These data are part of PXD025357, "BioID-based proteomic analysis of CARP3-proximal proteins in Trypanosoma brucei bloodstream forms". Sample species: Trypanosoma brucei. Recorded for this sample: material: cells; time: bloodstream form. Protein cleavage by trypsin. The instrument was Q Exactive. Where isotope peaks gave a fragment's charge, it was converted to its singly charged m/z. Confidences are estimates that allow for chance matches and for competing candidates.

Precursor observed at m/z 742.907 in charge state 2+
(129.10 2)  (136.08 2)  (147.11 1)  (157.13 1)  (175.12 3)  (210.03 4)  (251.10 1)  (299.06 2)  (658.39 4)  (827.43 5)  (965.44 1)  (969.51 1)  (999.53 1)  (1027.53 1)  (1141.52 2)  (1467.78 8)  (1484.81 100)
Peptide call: RLEEIADTVPVSR, probability 90%
Formula: C63H109N19O22; Calculated mass: 1483.7995 Da; Intensity explained: 80%; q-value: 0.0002; Protein match: T-complex protein 1 subunit epsilon (Tb11.01.5860, Q382B2); Precursor neutral mass: 1483.799 Da; Order not fixed by the main ion series: R1-D7, T8-V9, P10-S12
Assigned peaks: 175.12 (y1); 658.39 (y6); 827.43 (b7); 1027.53 (b9); 1484.81 (precursor)